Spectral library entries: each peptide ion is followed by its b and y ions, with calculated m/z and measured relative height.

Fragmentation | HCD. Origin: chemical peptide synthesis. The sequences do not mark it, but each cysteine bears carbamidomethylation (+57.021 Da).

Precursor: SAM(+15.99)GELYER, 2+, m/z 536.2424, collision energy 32
Mz 159.076 Int 19 "b2"
Mz 175.119 Int 14 "y1"
Mz 290.658 Int 1 "y4²⁺"
Mz 304.162 Int 10 "y2"
Mz 306.112 Int 10 "b3"
Mz 363.133 Int 2 "b4"
Mz 457.208 Int 20 "y7²⁺"
Mz 467.225 Int 27 "y3"
Mz 492.176 Int 2 "b5"
Mz 492.726 Int 3 "y8²⁺"
Mz 580.309 Int 39 "y4"
Mz 605.260 Int 1 "b6"
Mz 709.352 Int 15 "y5"
Mz 766.373 Int 100 "y6"
Mz 913.408 Int 22 "y7"
Mz 984.445 Int 1 "y8"

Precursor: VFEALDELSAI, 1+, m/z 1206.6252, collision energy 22
Mz 247.144 Int 2 "b2"
Mz 290.171 Int 1 "y3"
Mz 376.187 Int 4 "b3"
Mz 403.255 Int 1 "y4"
Mz 447.224 Int 10 "b4"
Mz 560.308 Int 18 "b5"
Mz 647.325 Int 8 "y6"
Mz 675.335 Int 22 "b6"
Mz 760.409 Int 6 "y7"
Mz 804.377 Int 77 "b7"
Mz 831.446 Int 5 "y8"
Mz 917.461 Int 100 "b8"
Mz 960.488 Int 3 "y9"
Mz 1004.494 Int 40 "b9"
Mz 1075.531 Int 36 "b10"

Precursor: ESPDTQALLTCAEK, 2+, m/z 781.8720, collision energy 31
Mz 147.113 Int 11 "y1"
Mz 217.082 Int 12 "b2"
Mz 276.155 Int 9 "y2"
Mz 314.135 Int 40 "b3"
Mz 347.193 Int 16 "y3"
Mz 429.162 Int 1 "b4"
Mz 507.223 Int 39 "y4"
Mz 517.271 Int 1 "y9²⁺"
Mz 530.209 Int 2 "b5"
Mz 567.795 Int 2 "y10²⁺"
Mz 608.271 Int 77 "y5"
Mz 625.308 Int 1 "y11²⁺"
Mz 658.268 Int 2 "b6"
Mz 673.835 Int 69 "y12²⁺"
Mz 717.351 Int 4 "y13²⁺"
Mz 721.355 Int 77 "y6"
Mz 729.305 Int 2 "b7"
Mz 834.439 Int 76 "y7"
Mz 842.389 Int 3 "b8"
Mz 905.476 Int 100 "y8"
Mz 955.473 Int 2 "b9"
Mz 1033.535 Int 34 "y9"
Mz 1134.582 Int 34 "y10"
Mz 1249.609 Int 24 "y11"
Mz 1346.662 Int 15 "y12"

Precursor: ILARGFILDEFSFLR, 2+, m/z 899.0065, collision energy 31
Mz 175.119 Int 49 "y1"
Mz 227.175 Int 16 "b2"
Mz 288.203 Int 6 "y2"
Mz 454.314 Int 21 "b4"
Mz 500.303 Int 5 "b9²⁺"
Mz 522.303 Int 4 "y4"
Mz 564.824 Int 4 "b10²⁺"
Mz 658.404 Int 4 "b6"
Mz 669.372 Int 31 "y5"
Mz 681.874 Int 4 "b12²⁺"
Mz 771.488 Int 7 "b7"
Mz 785.922 Int 4 "y13²⁺"
Mz 798.414 Int 100 "y6"
Mz 884.572 Int 10 "b8"
Mz 913.441 Int 21 "y7"
Mz 999.599 Int 91 "b9"
Mz 1026.526 Int 21 "y8"
Mz 1128.641 Int 23 "b10"
Mz 1139.609 Int 18 "y9"
Mz 1275.710 Int 7 "b11"
Mz 1286.678 Int 10 "y10"
Mz 1343.699 Int 37 "y11"
Mz 1362.742 Int 13 "b12"
Mz 1509.810 Int 8 "b13"
Mz 1622.894 Int 16 "b14"

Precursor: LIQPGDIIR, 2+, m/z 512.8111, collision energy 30
Mz 175.119 Int 11 "y1"
Mz 227.175 Int 26 "b2"
Mz 288.203 Int 8 "y2"
Mz 335.698 Int 5 "y6²⁺"
Mz 355.234 Int 11 "b3"
Mz 399.727 Int 2 "y7²⁺"
Mz 401.287 Int 10 "y3"
Mz 516.314 Int 1 "y4"
Mz 573.336 Int 10 "y5"
Mz 670.388 Int 100 "y6"
Mz 798.447 Int 30 "y7"
Mz 911.531 Int 3 "y8"

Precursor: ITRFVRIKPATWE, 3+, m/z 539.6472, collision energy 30
Mz 148.060 Int 74 "y1"
Mz 186.124 Int 1 "b3²⁺"
Mz 215.139 Int 2 "b2"
Mz 334.140 Int 42 "y2"
Mz 371.240 Int 2 "b3"
Mz 387.243 Int 7 "b6²⁺"
Mz 435.187 Int 3 "y3"
Mz 443.785 Int 1 "b7²⁺"
Mz 507.832 Int 16 "b8²⁺"
Mz 518.309 Int 3 "b4"
Mz 556.359 Int 2 "b9²⁺"
Mz 591.877 Int 45 "b10²⁺"
Mz 603.277 Int 3 "y5"
Mz 623.851 Int 1 "y10²⁺"
Mz 642.401 Int 100 "b11²⁺"
Mz 735.441 Int 65 "b12²⁺"
Mz 886.562 Int 1 "b7"